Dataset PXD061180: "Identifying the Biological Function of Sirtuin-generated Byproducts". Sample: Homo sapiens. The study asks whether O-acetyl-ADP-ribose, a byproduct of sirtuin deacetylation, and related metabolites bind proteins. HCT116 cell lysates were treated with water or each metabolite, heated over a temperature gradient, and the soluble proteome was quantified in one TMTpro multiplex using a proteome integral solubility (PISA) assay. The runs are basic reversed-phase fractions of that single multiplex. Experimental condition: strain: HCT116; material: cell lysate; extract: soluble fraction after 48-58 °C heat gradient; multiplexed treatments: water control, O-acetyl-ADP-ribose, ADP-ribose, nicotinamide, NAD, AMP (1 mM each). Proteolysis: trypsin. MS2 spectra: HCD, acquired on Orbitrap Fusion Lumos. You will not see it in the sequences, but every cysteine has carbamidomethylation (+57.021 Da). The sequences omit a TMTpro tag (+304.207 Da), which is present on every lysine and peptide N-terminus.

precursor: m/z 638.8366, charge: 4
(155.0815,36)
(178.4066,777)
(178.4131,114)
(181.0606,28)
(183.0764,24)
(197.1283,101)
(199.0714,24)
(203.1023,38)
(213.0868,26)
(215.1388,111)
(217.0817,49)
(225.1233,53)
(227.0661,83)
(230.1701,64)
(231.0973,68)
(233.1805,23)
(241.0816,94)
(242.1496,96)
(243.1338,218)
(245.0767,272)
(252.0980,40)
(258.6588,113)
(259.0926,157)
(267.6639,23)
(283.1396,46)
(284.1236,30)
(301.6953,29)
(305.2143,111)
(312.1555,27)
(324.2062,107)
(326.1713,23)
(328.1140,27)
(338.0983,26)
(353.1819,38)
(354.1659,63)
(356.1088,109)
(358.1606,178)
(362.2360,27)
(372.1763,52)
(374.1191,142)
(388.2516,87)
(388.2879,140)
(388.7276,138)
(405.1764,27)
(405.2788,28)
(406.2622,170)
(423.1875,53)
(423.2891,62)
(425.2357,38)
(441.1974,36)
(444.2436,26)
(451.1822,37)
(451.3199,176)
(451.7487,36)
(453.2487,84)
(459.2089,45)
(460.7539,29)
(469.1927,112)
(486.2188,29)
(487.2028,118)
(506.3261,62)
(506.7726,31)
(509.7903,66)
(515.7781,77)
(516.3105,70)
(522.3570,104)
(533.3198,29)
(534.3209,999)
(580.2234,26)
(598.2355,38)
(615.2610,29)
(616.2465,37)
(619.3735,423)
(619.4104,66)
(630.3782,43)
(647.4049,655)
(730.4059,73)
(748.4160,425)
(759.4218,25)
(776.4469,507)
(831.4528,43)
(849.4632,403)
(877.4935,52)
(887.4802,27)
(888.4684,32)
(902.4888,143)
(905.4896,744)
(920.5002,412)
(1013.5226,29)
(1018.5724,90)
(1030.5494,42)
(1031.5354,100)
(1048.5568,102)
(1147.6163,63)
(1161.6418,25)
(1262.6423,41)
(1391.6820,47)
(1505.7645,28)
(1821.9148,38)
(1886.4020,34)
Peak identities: y1 +K 451.3199, y2 +A 522.3570, y3 +D(-h2o) 619.3735, y4 +E 748.4160, y5 +T 849.4632, y5^2 425.2357, y6 +A 920.5002, y6^2 460.7539, y7 +Q 1048.5568, y8 +L 1161.6418, b1 +T 406.2622, b2 +Q 534.3209, b3 +L 647.4049, b4 +E 776.4469, b5 +E 905.4896, b6 +L 1018.5724, b7 +E 1147.6163, b8 +D 1262.6423, b9 +E 1391.6820, y4-H2O 730.4059, y5-H2O 831.4528, y6-H2O 902.4888, y6-H2O^2 451.7487, y7-H2O 1030.5494, y7-NH3 1031.5354, y7-H2O^2 515.7781, b2-H2O 516.3105, b3-NH3 630.3782, b4-NH3 759.4218, b5-H2O 887.4802, b5-NH3 888.4684, a2 506.3261, a3 619.4104, a5 877.4935, internal ED(-h2o)-CO 199.0714, internal TE-CO 203.1023, internal TE-H2O 213.0868, internal LE-CO 215.1388, internal ED-CO 217.0817, internal LE-H2O 225.1233, internal ED(-h2o) 227.0661, internal TE 231.0973, internal EE-H2O 241.0816, internal QL 242.1496, internal LE 243.1338, internal ED 245.0767, internal EE 259.0926, internal TED(-h2o) 328.1140, internal LEE-H2O 354.1659, internal EDE-H2O 356.1088, internal LED 358.1606, internal LEE 372.1763, internal EDE 374.1191, internal DELQ 486.2188, internal ELED 487.2028, tag ion 305.2143
Suggested sequence: TQLEELEDELQATED(-h2o)AK - fairly high, 90%
Error: +0.9 ppm; Bond coverage: 16 of 16; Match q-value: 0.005; Neutral mass: 2551.317 Da